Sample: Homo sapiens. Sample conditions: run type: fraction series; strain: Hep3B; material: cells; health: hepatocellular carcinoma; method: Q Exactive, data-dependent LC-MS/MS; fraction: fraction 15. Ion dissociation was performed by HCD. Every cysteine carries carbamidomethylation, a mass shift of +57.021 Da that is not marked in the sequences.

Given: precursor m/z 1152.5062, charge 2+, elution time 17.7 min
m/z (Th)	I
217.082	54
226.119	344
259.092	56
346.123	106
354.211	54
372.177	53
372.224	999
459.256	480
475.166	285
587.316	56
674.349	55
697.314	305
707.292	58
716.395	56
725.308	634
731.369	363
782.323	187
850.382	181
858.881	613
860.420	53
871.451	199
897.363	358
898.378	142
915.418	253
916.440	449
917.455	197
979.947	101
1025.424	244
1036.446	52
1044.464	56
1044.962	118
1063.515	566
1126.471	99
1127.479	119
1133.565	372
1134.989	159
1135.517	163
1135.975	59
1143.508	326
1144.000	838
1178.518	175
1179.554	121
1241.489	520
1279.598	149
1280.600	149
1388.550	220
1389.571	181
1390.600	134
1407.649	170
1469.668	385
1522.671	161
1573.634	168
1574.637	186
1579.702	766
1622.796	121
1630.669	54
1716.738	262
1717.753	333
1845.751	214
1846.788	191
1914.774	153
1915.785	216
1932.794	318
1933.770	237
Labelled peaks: 372.224 y3 | 459.256 y4 | 587.316 y5 | 674.349 y6 | 731.369 y7 | 916.440 y9 | 1063.515 y10 | 1279.598 y12 | 1407.649 y13 | 1522.671 y14 | 1579.702 y15 | 1716.738 y16 | 858.881 y16(2+) | 915.418 y17(2+) | 979.947 y18(2+) | 1044.464 y19(2+) | 217.082 b2 | 346.123 b3 | 475.166 b4 | 725.308 b6 | 782.323 b7 | 897.363 b8 | 1025.424 b9 | 1126.471 b10 | 1241.489 b11 | 1388.550 b12 | 1573.634 b14 | 1630.669 b15 | 1845.751 b17 | 1932.794 b18 | 354.211 y3-H2O | 1390.600 y13-NH3 | 850.382 y16-NH3(2+) | 707.292 b6-H2O | 1914.774 b18-H2O | 1915.785 b18-NH3 | 697.314 a6 | 1143.508 p-H2O(2+) | 1144.000 p-NH3(2+) | 226.119 internal-PQ | 259.092 internal-EE | 372.177 internal-EEL | 1044.962 y19(2+) iso1 | 1127.479 b10 iso1 | 1280.600 y12 iso1 | 1574.637 b14 iso1 | 1717.753 y16 iso1
Ranking:
#1 SEEELHGDQTDFGQGSQSPQK: confident
Modified residues: none; Molecular formula: C94H142N28O40; Calculated monoisotopic mass: 2302.9938 Da; Precursor error: +1.8 ppm; Matched intensity: 81%; Protein: Protein phosphatase Slingshot homolog 3 (SSH3, Q8TE77); Protein positions: 70-90; Measured neutral mass: 2302.998 Da; Residues the ladder does not order: S1-E2, G13-Q14, P19-K21